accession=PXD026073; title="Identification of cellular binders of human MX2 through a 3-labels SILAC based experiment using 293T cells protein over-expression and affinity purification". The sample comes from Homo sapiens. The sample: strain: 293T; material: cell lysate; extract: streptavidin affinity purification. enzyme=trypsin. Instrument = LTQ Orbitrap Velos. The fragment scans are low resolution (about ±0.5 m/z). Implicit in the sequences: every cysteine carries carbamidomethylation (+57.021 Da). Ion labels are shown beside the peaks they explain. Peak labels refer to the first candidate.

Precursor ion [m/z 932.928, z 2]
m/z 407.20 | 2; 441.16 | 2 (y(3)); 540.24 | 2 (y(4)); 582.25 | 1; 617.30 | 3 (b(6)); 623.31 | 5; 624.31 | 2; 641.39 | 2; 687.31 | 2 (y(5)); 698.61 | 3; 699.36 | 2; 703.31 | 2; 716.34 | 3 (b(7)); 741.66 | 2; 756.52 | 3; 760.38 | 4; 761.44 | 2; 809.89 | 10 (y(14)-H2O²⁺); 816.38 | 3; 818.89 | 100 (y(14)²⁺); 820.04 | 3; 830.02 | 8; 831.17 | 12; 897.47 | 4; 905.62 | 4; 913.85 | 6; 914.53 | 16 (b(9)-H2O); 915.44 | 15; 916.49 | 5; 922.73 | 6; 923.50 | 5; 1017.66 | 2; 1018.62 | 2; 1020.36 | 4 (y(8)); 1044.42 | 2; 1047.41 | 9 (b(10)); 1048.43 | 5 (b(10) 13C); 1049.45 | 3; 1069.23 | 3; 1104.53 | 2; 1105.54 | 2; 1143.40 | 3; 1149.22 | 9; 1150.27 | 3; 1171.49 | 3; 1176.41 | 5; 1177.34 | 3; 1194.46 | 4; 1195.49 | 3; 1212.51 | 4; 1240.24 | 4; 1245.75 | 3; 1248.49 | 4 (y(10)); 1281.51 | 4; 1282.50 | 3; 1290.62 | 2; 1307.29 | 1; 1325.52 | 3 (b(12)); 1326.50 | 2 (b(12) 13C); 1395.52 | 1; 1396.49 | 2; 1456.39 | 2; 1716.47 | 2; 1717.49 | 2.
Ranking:
1. LDPGSFVESDMFVEHR	99%
Modified residues: none
Formula: C82H121N21O27S
Intensity explained: 47%
Backbone bonds with an ion: 8 of 15
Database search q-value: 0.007
Taxon: Homo sapiens
Neutral mass: 1863.841 Da
Peptide ends: one end was not made by the enzyme
Order not fixed by the main ion series: L1-D2, P3-F6, S9-D10, E14-R16